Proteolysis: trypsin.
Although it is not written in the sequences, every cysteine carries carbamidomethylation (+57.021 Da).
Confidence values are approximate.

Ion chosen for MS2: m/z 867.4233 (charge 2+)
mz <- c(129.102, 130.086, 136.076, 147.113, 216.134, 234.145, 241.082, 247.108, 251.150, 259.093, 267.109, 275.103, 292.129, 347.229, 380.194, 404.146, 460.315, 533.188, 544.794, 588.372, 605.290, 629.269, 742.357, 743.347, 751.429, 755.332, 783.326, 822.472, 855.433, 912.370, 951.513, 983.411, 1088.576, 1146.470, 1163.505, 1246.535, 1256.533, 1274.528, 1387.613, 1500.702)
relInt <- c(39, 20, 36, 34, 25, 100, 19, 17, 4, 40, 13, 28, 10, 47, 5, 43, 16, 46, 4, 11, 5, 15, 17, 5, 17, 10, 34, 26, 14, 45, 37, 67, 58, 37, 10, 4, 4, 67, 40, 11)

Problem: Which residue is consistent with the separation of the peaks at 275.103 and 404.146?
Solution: Delta = 129.043; match: glutamate (E) (residue mass 129.043).

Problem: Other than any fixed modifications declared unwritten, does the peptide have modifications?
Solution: Yes (cyclisation to pyroglutamate on the N-terminus).

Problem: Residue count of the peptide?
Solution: Its length is 14 residues.

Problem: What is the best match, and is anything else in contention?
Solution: [Gln->pyro-Glu]-QYEEIHEAYQILSK
Estimated probability: 99%

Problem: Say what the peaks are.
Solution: 147.11 y1; 234.15 y2; 347.23 y3; 460.32 y4; 588.37 y5; 751.43 y6; 822.47 y7; 951.51 y8; 1088.58 y9; 544.79 y9^2+; 275.10 b2; 404.15 b3; 533.19 b4; 783.33 b6; 912.37 b7; 983.41 b8; 1146.47 b9; 1274.53 b10; 1387.61 b11; 1500.70 b12; 129.10 y1-H2O; 130.09 y1-NH3; 216.13 y2-H2O; 1256.53 b10-H2O; 247.11 a2; 755.33 a6; 1246.54 a10; 241.08 internal-EE-H2O; 251.15 internal-IH; 259.09 internal-EE; 267.11 internal-HE; 292.13 internal-YQ; 380.19 internal-EIH; 136.08 imm(Y)